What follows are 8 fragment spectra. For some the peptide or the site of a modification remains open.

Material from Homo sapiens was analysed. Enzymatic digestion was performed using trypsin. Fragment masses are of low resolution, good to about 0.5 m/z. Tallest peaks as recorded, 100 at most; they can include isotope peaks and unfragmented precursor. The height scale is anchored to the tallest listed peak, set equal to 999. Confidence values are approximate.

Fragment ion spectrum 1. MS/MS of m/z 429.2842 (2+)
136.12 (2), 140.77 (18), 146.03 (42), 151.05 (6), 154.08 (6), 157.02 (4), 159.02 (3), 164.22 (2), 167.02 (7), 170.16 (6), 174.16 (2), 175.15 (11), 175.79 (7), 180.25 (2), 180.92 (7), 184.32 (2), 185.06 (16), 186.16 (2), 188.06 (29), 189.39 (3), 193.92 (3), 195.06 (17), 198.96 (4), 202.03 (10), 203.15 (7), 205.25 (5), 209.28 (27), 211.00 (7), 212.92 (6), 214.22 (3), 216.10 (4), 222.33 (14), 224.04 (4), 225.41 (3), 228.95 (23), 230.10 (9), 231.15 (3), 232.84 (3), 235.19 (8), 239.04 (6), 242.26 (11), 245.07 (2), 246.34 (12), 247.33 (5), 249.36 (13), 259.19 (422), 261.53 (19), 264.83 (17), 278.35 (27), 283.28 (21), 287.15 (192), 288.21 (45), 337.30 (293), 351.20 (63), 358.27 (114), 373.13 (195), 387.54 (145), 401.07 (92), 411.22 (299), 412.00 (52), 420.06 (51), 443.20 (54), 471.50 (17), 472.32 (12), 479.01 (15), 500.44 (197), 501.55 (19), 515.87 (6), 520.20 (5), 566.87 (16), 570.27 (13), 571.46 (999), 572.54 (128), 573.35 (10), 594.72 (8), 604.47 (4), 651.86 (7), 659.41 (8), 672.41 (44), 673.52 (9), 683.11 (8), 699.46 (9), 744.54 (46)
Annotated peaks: -
Proposed peptide: not identified

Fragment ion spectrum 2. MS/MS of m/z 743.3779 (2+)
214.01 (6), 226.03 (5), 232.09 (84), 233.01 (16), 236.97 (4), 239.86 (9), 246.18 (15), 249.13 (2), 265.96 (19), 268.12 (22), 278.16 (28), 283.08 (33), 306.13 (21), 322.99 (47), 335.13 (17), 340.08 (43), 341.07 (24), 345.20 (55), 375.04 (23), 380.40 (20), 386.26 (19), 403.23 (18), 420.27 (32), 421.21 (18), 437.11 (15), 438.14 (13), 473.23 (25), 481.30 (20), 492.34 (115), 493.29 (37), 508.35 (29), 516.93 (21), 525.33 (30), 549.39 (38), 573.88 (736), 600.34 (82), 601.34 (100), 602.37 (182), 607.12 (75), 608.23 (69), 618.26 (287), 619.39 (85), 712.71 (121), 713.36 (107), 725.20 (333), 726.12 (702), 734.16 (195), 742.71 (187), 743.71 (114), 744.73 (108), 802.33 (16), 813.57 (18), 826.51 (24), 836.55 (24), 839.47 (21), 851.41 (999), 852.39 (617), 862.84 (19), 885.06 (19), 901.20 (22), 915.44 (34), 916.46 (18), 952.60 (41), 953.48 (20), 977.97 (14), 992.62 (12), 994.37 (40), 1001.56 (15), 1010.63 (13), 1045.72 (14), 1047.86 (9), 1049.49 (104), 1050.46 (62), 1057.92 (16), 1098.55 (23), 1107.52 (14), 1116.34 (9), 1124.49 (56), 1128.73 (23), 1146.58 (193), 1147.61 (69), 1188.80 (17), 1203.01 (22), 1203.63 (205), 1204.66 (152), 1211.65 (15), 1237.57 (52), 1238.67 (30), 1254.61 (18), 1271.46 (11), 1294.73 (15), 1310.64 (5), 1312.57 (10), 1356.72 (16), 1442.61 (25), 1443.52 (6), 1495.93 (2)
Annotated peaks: 232.09: y2 +GR; 345.20: y3 +L; 492.34: y4 +F; 851.41: y7 +PFD; 952.60: y8 +T; 1049.49: y9 +P; 525.33: y9²⁺; 1146.58: y10 +P; 573.88: y10²⁺; 1203.63: y11 +G; 602.37: y11²⁺; 283.08: b2 +(+26.02)-QQ; 340.08: b3 +G; 994.37: b9; 1254.61: b11 +FL; 322.99: b3-NH3; 420.27: b4-NH3; 618.26: b6-NH3; 1124.49: b10-NH3; 1237.57: b11-NH3; 734.16: p-H2O²⁺; 493.29: y4 isotope; 619.39: b6-NH3 isotope; 852.39: y7 isotope; 953.48: y8 isotope; 1050.46: y9 isotope; 1147.61: y10 isotope; 1204.66: y11 isotope; 1238.67: b11-NH3 isotope
Proposed peptide: (+26.02)-QQGPPTPFDFLGR (45%) / anything else (55%)

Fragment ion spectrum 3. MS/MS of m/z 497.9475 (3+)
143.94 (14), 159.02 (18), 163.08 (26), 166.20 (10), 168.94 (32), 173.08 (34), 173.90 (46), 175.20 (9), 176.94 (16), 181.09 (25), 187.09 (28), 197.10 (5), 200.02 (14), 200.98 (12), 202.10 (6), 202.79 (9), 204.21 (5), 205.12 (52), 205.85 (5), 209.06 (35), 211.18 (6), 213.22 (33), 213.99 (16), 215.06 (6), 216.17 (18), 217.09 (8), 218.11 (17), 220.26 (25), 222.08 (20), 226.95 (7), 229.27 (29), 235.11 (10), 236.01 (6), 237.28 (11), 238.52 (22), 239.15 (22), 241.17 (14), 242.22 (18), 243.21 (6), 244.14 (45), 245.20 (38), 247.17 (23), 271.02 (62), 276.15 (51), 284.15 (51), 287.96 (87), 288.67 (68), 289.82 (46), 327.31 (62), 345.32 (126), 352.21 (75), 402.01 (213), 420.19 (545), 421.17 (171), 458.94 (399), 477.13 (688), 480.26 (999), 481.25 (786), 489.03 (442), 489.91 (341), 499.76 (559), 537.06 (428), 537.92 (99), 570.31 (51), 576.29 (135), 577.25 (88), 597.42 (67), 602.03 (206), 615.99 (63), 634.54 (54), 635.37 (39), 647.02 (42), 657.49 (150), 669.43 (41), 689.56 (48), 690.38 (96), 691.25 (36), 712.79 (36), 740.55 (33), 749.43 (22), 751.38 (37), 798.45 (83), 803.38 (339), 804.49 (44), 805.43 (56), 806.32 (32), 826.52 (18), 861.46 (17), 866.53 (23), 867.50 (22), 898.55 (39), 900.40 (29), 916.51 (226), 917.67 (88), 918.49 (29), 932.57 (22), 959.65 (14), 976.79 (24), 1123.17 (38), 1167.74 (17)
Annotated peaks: -
Proposed peptide: unassigned

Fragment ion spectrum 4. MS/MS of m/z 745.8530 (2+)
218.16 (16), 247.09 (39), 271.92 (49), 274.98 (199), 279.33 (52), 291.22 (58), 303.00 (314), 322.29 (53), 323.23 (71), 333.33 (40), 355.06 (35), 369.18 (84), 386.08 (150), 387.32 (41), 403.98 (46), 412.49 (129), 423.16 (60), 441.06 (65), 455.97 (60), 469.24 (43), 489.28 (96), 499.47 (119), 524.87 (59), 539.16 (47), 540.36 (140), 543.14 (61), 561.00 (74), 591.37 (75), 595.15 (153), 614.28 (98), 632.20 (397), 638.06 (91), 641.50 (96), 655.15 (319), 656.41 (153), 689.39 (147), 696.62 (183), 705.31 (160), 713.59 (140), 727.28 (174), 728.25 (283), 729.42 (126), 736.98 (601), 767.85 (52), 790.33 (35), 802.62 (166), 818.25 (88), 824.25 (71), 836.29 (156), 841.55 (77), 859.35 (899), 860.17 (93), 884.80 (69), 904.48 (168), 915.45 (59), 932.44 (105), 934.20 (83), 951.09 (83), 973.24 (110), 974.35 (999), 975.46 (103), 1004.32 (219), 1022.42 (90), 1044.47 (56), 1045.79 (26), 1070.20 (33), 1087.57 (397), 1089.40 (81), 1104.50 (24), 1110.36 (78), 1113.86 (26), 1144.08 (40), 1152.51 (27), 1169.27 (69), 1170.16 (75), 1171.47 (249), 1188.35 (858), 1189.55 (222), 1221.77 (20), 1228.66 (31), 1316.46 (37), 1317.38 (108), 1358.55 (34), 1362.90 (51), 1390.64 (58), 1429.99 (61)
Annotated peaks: 322.29: y2 +FR; 469.24: y3 +M(+15.99); 540.36: y4 +A; 655.15: y5 +D; 859.35: y7 +GF; 974.35: y8 +D; 1087.57: y9 +L; 1188.35: y10 +T; 303.00: b2 +(+26.02)-YL; 403.98: b3 +T; 632.20: b5 +LD; 689.39: b6 +G; 836.29: b7 +F; 1022.42: b9 +DA; 1316.46: b11 +M(+15.99)F; 638.06: y5-NH3; 1171.47: y10-NH3; 386.08: b3-H2O; 614.28: b5-H2O; 818.25: b7-H2O; 1004.32: b9-H2O; 274.98: a2; 489.28: a4; 736.98: p-H2O²⁺; 860.17: y7 isotope; 975.46: y8 isotope; 1189.55: y10 isotope
Proposed peptide: (+26.02)-YLTLDGFDAM(+15.99)FR (80%) / anything else (20%)

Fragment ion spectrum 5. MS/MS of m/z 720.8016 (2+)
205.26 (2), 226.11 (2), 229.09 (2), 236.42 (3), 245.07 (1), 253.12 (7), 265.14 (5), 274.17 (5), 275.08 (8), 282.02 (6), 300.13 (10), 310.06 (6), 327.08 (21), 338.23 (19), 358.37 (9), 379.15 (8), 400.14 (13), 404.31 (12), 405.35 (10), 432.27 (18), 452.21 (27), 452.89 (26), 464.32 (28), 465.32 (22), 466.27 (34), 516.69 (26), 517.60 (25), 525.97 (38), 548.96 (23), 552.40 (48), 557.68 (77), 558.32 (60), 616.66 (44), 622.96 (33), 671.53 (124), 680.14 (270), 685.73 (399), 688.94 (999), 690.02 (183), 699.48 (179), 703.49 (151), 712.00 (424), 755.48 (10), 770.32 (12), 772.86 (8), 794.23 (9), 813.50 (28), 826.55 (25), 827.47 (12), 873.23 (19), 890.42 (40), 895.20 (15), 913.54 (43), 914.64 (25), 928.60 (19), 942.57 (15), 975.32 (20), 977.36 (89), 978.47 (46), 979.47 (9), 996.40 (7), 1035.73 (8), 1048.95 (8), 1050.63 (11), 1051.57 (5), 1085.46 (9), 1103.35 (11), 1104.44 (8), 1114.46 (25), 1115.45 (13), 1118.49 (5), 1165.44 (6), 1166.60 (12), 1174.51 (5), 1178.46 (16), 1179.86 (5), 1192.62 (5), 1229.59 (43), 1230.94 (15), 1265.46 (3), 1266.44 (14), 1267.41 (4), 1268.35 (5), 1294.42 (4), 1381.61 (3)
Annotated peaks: 466.27: y3 +QYR; 890.42: y6 +M(+15.99)NY; 977.36: y7 +S; 1114.46: y8 +H; 557.68: y8²⁺; 1229.59: y9 +D; 327.08: b3 +(+26.02)-NAD; 464.32: b4 +H; 552.40: b9²⁺; 548.96: y8-H2O²⁺; 680.14: b6-H2O; 712.00: p-H2O²⁺; 978.47: y7 isotope; 1115.45: y8 isotope
Proposed peptide: (+26.02)-NADHSM(+15.99)NYQYR (80%) / anything else (20%)

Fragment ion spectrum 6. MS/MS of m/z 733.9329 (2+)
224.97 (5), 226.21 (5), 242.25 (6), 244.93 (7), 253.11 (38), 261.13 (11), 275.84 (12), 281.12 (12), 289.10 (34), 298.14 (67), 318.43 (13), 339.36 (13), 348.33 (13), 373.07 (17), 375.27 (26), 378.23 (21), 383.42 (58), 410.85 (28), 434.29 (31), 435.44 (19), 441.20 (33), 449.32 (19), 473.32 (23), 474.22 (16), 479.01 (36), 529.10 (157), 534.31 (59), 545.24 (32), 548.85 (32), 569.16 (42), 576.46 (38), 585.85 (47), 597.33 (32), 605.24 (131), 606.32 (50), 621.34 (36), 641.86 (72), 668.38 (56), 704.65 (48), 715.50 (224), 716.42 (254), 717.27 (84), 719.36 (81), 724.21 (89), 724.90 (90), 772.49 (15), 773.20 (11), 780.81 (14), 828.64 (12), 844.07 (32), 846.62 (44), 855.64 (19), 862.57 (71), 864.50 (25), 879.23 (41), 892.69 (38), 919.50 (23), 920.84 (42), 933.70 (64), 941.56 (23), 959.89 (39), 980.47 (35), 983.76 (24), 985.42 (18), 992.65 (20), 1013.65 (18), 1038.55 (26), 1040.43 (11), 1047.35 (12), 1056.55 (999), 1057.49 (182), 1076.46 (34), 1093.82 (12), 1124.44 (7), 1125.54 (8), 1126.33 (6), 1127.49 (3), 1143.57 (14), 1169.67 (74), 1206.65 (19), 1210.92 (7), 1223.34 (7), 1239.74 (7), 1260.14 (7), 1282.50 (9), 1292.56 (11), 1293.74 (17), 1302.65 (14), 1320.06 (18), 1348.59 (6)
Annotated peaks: 534.31: y4; 605.24: y5 +A; 846.62: y7 +LQ; 1056.55: y9 +PL; 529.10: y9²⁺; 1169.67: y10 +L; 641.86: y11²⁺ +L; 298.14: b3 +IAL; 621.34: b6 +LPL; 862.57: b8 +LQ; 933.70: b9 +A; 715.50: y6-H2O; 941.56: y8-H2O; 1038.55: y9-H2O; 383.42: a4; 716.42: b7-H2O or y6-NH3; 724.90: p-H2O²⁺; 606.32: y5 isotope; 1057.49: y9 isotope
Proposed peptide: IALLPLLQAE(+14.02)TDR (85%) / anything else (15%)
Elemental formula: C66H115N17O20
Matched intensity: 62%
Bonds covered: 6 of 12
Taxon: Homo sapiens

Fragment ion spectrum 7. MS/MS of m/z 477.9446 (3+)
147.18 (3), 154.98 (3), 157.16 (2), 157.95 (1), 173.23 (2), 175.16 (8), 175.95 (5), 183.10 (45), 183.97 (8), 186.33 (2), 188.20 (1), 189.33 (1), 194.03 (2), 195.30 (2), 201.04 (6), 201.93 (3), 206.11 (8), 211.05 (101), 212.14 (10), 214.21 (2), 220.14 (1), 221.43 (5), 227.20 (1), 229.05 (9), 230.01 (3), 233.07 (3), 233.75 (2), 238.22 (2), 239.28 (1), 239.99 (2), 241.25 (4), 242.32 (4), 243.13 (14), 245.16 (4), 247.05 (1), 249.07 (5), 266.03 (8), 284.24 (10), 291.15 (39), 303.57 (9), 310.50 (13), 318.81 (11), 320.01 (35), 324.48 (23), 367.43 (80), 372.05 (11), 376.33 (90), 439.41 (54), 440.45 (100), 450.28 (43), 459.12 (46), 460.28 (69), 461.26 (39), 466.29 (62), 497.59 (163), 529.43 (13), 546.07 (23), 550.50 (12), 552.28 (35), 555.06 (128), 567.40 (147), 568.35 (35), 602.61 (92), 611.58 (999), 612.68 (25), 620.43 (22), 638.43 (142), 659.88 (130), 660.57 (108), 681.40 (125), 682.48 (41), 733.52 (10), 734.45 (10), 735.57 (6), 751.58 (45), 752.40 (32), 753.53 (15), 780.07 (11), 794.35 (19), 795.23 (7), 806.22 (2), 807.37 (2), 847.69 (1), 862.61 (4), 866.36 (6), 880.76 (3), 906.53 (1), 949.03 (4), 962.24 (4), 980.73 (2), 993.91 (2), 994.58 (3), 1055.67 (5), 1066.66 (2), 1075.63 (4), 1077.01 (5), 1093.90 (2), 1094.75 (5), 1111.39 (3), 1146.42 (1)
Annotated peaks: 466.29: y3 +YRK; 567.40: y4 +T; 638.43: y5 +A; 320.01: y5²⁺; 751.58: y6 +I; 376.33: y6²⁺; 497.59: y8²⁺ +IE; 555.06: y9²⁺ +D; 611.58: y10²⁺ +L; 211.05: b2 +(+26.02)-LA; 324.48: b3 +L; 439.41: b4 +D; 552.28: b5 +I; 681.40: b6 +E; 620.43: y5-H2O; 367.43: y6-H2O²⁺; 546.07: y9-H2O²⁺; 602.61: y10-H2O²⁺; 183.10: a2; 568.35: y4 isotope; 682.48: b6 isotope
Proposed peptide: (+26.02)-LALDIEIATYRK (75%) / anything else (25%)

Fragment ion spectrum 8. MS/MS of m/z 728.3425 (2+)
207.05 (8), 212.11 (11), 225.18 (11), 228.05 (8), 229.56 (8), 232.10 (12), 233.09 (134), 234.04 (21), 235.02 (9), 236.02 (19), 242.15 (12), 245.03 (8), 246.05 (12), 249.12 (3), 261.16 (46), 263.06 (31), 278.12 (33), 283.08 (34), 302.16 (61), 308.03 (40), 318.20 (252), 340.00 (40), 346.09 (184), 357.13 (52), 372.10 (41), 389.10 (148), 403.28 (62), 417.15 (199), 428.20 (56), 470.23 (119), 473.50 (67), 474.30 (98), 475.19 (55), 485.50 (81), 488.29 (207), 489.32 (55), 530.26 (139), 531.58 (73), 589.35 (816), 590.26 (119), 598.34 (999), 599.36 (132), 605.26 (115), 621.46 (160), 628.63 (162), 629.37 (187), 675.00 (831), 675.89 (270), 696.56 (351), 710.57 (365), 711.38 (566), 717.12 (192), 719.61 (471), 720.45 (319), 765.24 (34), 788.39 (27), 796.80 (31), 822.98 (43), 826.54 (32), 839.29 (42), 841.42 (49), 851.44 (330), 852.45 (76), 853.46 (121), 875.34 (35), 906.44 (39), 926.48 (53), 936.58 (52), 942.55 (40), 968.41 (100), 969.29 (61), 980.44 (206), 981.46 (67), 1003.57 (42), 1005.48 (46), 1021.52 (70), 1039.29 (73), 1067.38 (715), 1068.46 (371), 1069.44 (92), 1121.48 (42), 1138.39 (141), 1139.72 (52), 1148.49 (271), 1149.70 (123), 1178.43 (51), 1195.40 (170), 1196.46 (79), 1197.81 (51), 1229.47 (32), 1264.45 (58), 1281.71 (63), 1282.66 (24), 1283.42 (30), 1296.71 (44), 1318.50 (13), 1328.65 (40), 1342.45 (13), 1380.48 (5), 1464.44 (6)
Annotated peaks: 318.20: y2 +E(+14.02)R; 417.15: y3 +V; 488.29: y4 +A; 851.44: y7 +M(+15.99)SE; 980.44: y8 +E; 1067.38: y9 +S; 1195.40: y10 +Q; 598.34: y10²⁺; 261.16: b2 +FI; 389.10: b3 +Q; 605.26: b5 +SE; 839.29: b7 +M(+15.99)S; 968.41: b8 +E; 1039.29: b9 +A; 1138.39: b10 +V; 470.23: y4-H2O; 1178.43: y10-NH3; 589.35: y10-H2O²⁺; 372.10: b3-NH3; 1121.48: b10-NH3; 1264.45: b11-NH3; 233.09: a2; 719.61: p-H2O²⁺; 489.32: y4 isotope; 852.45: y7 isotope; 969.29: b8 isotope; 981.46: y8 isotope; 1068.46: y9 isotope; 1196.46: y10 isotope
Proposed peptide: FIQSEM(+15.99)SEAVE(+14.02)R (90%)
Elemental formula: C61H98N16O23S
Matched intensity: 49%
Bonds covered: 8 of 11
Taxon: Homo sapiens